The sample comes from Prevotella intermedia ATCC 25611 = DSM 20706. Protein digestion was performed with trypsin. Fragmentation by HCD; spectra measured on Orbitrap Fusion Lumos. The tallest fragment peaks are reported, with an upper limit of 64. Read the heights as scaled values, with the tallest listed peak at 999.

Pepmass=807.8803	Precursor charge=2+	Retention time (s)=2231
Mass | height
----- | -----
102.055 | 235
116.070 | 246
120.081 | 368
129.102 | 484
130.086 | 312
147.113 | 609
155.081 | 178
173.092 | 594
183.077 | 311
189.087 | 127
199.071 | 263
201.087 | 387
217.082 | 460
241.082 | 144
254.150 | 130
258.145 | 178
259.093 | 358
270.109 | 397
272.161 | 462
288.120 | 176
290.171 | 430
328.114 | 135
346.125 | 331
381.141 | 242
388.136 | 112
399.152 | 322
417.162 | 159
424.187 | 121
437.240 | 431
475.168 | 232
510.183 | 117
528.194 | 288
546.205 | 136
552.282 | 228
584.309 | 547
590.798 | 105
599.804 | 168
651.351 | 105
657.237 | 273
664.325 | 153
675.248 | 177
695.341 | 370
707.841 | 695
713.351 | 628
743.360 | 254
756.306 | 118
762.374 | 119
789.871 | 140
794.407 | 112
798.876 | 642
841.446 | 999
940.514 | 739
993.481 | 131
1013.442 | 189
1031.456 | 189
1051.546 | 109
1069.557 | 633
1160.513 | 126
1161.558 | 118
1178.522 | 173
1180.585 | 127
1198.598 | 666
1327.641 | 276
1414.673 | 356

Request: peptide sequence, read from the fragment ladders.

Precursor m/z 807.8803 at 2+ works out to 1613.746 Da neutral mass.

Reading from the C-terminal end, the y series starts at water plus a proton (19.018):
y1 147.113: +128.095 = K
y2 290.171: +143.058 = E(+14.02)
y3 437.240: +147.069 = F
y4 584.309: +147.069 = F
y5 713.351: +129.042 = E
y6 841.446: +128.095 = K
y7 940.514: +99.068 = V
y8 1069.557: +129.043 = E
y9 1198.598: +129.041 = E
y10 1327.641: +129.043 = E
y11 1414.673: +87.032 = S
Interval from the last y ion to the full peptide (MH+): 200.08 = a gap that could be A + E

Series: b; read from: N-terminus; start: a proton (1.007):
b2 201.087: +200.080 = a gap that could be A + E
b3 288.120: +87.033 = S
b4 417.162: +129.042 = E
b5 546.205: +129.043 = E
b6 675.248: +129.043 = E
b ion 1031.456: +356.208 = an unassigned stretch
b ion 1178.522: +147.066 = F
The whole peptide (MH+ - H2O) lies 418.22 above the last b ion, matching an unassigned stretch

Together the steps give <gap 200.080>SEEEVKEFFE[Methyl]K, with each open stretch written as its mass.

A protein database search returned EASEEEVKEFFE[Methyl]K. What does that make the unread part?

200.080 = EA (calculated 200.080)
The peptide's calculated mass is 1613.746 Da.

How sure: 0.90
Peaks accounted for:
841.45	y6
940.51	y7
707.84	y11^2
1198.60	y9
798.88	prec-H2O^2
1069.56	y8
713.35	y5
147.11	y1
173.09	a2
584.31	y4
129.10	y1-H2O
272.16	y2-H2O
217.08	internal SE
437.24	y3
290.17	y2
270.11	b3-H2O
201.09	b2
695.34	y5-H2O
120.08	imm(F)
259.09	internal EE
1414.67	y11
346.13	internal SEE
399.15	b4-H2O
130.09	y1-NH3
183.08	b2-H2O
528.19	b5-H2O
1327.64	y10
657.24	b6-H2O
199.07	internal SE-H2O
743.36	y12^2
102.06	a1
475.17	internal SEEE
552.28	internal KEFF
1013.44	b9-H2O
1031.46	b9
258.15	internal KE
675.25	b6
288.12	b3
1178.52	b10
599.80	y9^2
417.16	b4
664.33	y10^2
241.08	internal EE-H2O
546.21	b5
328.11	internal SEE-H2O
189.09	internal SE-CO
1180.59	y9-H2O
1160.51	b10-H2O
424.19	internal EFF
756.31	b7-H2O
388.14	internal EEE
1051.55	y8-H2O
590.80	y9-H2O^2